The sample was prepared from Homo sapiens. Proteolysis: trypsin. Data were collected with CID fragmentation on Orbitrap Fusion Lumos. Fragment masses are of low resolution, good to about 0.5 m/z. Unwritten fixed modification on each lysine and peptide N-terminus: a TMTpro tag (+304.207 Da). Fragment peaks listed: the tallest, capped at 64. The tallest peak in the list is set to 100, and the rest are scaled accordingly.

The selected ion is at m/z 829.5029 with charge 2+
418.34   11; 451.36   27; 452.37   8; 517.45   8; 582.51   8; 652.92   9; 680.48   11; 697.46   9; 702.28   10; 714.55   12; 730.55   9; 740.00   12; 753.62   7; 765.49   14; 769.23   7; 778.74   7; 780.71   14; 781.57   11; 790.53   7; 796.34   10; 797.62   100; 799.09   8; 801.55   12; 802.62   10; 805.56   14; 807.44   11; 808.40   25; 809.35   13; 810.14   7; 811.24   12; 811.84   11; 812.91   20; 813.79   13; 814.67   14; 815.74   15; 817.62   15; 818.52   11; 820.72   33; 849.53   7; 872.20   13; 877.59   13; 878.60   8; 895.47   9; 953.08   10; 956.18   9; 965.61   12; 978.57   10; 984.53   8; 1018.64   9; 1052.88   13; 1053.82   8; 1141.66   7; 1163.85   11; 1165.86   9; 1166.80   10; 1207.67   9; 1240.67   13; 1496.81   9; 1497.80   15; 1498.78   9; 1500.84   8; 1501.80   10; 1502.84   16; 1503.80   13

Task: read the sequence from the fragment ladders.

Charge 2+ and m/z 829.5029 put the neutral mass of the precursor at 1656.991 Da.

y-ion ladder, read starting at the C-terminus, from H2O plus a proton (19.018):
y1 451.36: +432.34 = K(+304.21)
y ion 780.71: +329.35 = an unassigned stretch
y ion 877.59: +96.88 = P
y ion 978.57: +100.98 = T
y ion 1141.66: +163.09 = Y
y ion 1240.67: +99.01 = V
Final y -> MH+: 417.33 = L/I with the terminal +304.21

b series, read from the N-terminus, starting from a proton (1.007):
b1 418.34: +417.33 = L/I with the terminal +304.21
b2 517.45: +99.11 = V
b3 680.48: +163.03 = Y
b ion 1207.67: +527.19 = an unassigned stretch
Last b -> MH+ - H2O (whole peptide): 432.32 = K(+304.21)

Reading, N- to C-terminus: LVYTP[329.35 Da]K (unresolved stretches are given as masses). Mass does not tell L from I, so L stands for either.

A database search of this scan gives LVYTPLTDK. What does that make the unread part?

Gap 329.35 -> LTD (329.159)
Calculated mass 1656.995 Da; observed 1656.991 Da.

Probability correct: 99%
Fragment assignments: {"418.34": "b1+", "451.36": "y1+", "452.37": "y1+ iso1", "517.45": "b2+", "680.48": "b3+", "753.62": "a4+", "780.71": "y4+", "820.72": "p-H2O++", "877.59": "y5+", "978.57": "y6+", "1141.66": "y7+", "1207.67": "b8+", "1240.67": "y8+"}